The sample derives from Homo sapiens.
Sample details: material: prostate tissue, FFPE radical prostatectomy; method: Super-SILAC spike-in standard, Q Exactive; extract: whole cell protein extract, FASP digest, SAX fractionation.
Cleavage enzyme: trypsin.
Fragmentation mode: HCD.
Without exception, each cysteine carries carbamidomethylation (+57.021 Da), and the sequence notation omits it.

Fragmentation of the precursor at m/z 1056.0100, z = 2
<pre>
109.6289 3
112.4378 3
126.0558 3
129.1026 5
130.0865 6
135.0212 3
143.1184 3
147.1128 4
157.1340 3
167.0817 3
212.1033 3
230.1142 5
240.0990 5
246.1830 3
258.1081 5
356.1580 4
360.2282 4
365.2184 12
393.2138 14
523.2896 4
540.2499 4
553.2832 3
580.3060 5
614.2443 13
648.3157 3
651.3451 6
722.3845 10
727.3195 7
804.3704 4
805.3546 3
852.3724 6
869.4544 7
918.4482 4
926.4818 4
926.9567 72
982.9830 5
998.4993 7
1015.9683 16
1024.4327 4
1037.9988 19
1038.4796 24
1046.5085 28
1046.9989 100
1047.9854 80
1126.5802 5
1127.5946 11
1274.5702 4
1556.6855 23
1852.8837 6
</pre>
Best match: QEPGSNEEIKEFAAGYNVK selected as M+1
Chance of being right: 90%
Formula: C92H140N24O33 | Source protein: Phospholipid hydroperoxide glutathione peroxidase GPX4 (GPX4, P36969) | Measured neutral mass: 2110.005 Da (M+1 peak)
Interpreted peaks: 129.1026 -> y1-H2O, 130.0865 -> y1-NH3, 147.1128 -> y1, 230.1142 -> a2, 240.0990 -> b2-H2O, 246.1830 -> y2, 258.1081 -> b2, 356.1580 -> internal-PGSN, 360.2282 -> y3, 523.2896 -> y4, 580.3060 -> y5, 614.2443 -> internal-PGSNEE, 651.3451 -> y6, 722.3845 -> y7, 869.4544 -> y8, 918.4482 -> y17-NH3++, 926.9567 -> y17++, 982.9830 -> y18-NH3++, 998.4993 -> y9, 1046.5085 -> parent-H2O++, 1046.9989 -> parent-NH3++, 1126.5802 -> y10, 1852.8837 -> y17